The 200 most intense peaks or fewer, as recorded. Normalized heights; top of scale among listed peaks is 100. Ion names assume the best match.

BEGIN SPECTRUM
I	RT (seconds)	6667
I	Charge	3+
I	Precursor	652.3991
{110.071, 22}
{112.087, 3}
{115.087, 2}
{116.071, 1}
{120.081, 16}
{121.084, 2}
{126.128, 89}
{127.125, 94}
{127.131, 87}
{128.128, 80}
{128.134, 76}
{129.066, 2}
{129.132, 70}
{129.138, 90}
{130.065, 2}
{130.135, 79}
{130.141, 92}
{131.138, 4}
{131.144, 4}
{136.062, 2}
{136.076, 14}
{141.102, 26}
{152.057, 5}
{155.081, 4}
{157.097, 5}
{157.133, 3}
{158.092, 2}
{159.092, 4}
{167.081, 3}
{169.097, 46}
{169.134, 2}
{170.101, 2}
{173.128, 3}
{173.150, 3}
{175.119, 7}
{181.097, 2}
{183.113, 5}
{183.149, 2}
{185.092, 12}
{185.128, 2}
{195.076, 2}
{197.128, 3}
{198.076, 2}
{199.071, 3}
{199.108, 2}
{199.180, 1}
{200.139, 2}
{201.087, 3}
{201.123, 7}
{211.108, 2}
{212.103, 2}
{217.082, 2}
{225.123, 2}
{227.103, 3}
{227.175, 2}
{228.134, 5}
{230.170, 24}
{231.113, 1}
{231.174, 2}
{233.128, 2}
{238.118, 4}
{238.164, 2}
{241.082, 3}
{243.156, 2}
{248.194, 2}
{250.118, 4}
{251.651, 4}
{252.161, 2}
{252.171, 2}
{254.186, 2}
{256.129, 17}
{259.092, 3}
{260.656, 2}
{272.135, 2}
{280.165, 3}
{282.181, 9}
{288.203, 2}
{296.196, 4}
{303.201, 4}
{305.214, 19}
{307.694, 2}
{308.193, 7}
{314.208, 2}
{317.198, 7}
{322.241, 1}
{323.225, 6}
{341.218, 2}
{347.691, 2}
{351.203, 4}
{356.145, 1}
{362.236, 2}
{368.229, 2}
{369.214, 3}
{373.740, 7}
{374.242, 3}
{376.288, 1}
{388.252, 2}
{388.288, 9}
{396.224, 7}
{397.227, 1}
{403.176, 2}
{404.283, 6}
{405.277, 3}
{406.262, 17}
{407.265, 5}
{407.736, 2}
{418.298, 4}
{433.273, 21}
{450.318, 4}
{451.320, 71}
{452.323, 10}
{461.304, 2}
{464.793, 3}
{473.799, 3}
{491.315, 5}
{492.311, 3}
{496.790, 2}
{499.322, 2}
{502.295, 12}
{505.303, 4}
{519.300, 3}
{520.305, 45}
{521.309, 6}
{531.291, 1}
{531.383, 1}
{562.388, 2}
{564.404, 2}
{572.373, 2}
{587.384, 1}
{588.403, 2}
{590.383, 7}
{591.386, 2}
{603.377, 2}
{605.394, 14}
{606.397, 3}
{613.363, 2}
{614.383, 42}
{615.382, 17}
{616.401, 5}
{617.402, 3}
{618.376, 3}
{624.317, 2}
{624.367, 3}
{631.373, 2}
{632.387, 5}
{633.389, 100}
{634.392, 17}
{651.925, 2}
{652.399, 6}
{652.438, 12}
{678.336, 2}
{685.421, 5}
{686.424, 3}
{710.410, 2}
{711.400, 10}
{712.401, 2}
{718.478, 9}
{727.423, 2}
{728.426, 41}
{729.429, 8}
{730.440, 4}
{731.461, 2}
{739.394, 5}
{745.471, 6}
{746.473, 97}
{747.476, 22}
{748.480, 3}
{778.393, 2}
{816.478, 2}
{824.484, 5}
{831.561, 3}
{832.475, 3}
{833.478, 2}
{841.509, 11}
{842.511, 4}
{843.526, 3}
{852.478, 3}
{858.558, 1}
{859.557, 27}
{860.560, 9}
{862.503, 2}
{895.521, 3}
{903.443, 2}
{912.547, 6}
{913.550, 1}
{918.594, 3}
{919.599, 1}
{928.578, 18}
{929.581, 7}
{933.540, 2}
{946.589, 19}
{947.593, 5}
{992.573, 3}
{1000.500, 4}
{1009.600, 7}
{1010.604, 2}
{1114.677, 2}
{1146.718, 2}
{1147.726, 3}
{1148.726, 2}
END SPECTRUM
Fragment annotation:
633.39: b3
746.47: b4
127.13: reporter
130.14: reporter
129.14: reporter
126.13: reporter
127.13: reporter
128.13: reporter
130.14: reporter
128.13: reporter
451.32: y1
129.13: reporter
169.10: internal PA
520.31: b2
614.38: y2
728.43: y3
859.56: b5
141.10: internal PA-CO
747.48: b4 13C
433.27: b1
946.59: b6
305.21: whole tag
928.58: b6-H2O
256.13: internal SPA
634.39: b3 13C
615.38: y2 13C
605.39: a3
136.08: immonium Y
185.09: internal SP
502.30: b2-H2O
841.51: y4
452.32: y1 13C
711.40: y3-NH3
718.48: a4
860.56: b5 13C
282.18: internal PAL
729.43: y3 13C
1009.60: y6
201.12: internal SL
929.58: b6-H2O 13C
396.22: internal PALN
652.40: precursor+++
912.55: y5
521.31: b2 13C
157.10: internal SP-CO
947.59: b6 13C
228.13: internal LN
183.11: internal SL-H2O
824.48: y4-NH3
238.12: internal SPA-H2O
296.20: internal SLL-H2O
842.51: y4 13C
131.14: reporter
505.30: y6++
131.14: reporter
157.13: internal AL-CO
918.59: a6
167.08: internal SP-H2O
895.52: y5-NH3
369.21: internal LSPA
492.31: a2
173.13: internal SL-CO
405.28: a1
831.56: a5
748.48: b4 13C2
992.57: y6-NH3
606.40: a3 13C
1114.68: b8
314.21: internal SLL
1010.60: y6 13C
185.13: internal AL
227.18: internal LL
170.10: internal PA 13C
496.79: y6-NH3++
307.69: y2++
712.40: y3-NH3 13C
200.14: internal LN-CO
199.18: internal LL-CO
397.23: internal PALN 13C
919.60: a6 13C
913.55: y5 13C
Best candidate: (tmtpro)-QSLLLSPALNYK(tmtpro) (prob. 0.99)
Modified residues: a TMTpro tag on the N-terminus and a TMTpro tag on K12
Bond coverage: 11 of 11
Source protein: Prickle-like protein 1 (PRICKLE1, Q96MT3)
Location: 348-359

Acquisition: The material is from Homo sapiens. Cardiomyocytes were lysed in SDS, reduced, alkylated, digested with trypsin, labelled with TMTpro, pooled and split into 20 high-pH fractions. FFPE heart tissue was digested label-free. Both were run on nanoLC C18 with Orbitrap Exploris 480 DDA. Protein digestion was performed with trypsin. The mass spectrometer used was Orbitrap Exploris 480, with HCD as the fragmentation method.